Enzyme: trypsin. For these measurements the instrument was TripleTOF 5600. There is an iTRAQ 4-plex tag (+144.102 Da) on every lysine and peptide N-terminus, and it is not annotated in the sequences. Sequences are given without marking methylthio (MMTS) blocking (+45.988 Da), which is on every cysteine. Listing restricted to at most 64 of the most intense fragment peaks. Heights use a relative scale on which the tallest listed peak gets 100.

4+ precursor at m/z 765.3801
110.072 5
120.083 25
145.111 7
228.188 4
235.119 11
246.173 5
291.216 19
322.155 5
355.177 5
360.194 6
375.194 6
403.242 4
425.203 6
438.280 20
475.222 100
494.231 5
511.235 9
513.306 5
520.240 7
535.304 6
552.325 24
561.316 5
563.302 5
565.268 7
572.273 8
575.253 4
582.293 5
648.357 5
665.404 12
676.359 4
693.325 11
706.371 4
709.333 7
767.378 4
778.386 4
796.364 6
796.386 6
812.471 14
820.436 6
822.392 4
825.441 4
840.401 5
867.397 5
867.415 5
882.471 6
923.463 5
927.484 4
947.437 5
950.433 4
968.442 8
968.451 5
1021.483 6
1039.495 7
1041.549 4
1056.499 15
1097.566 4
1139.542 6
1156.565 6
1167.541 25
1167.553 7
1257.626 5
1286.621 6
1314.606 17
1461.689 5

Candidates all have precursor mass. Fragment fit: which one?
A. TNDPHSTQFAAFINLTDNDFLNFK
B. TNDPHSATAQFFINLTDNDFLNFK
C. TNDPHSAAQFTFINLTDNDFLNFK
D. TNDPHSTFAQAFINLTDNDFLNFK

Option B.

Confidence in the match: 99%
Assigned peaks: 110.07 [immonium H] | 120.08 [immonium F] | 235.12 [int. PH] | 291.22 [y_1] | 355.18 [b_5 2+] | 360.19 [b_2] | 425.20 [b_7-H2O 2+] | 438.28 [y_2] | 475.22 [b_3] | 494.23 [int. PHSAT] | 511.24 [b_9-H2O 2+] | 520.24 [b_9 2+] | 535.30 [y_3-NH3] | 552.33 [y_3] | 565.27 [int. PHSATA] | 572.27 [b_4] | 665.40 [y_4] | 709.33 [b_5] | 796.36 [b_6] | 812.47 [y_5] | 867.42 [b_7] | 927.48 [y_6] | 950.43 [b_8-H2O] | 968.45 [b_8] | 1021.48 [b_9-H2O] | 1039.50 [b_9] | 1041.55 [y_7] | 1139.54 [y_8-NH3] | 1156.57 [y_8] | 1167.55 [b_10] | 1257.63 [y_9] | 1286.62 [a_11] | 1314.61 [b_11] | 1461.69 [b_12]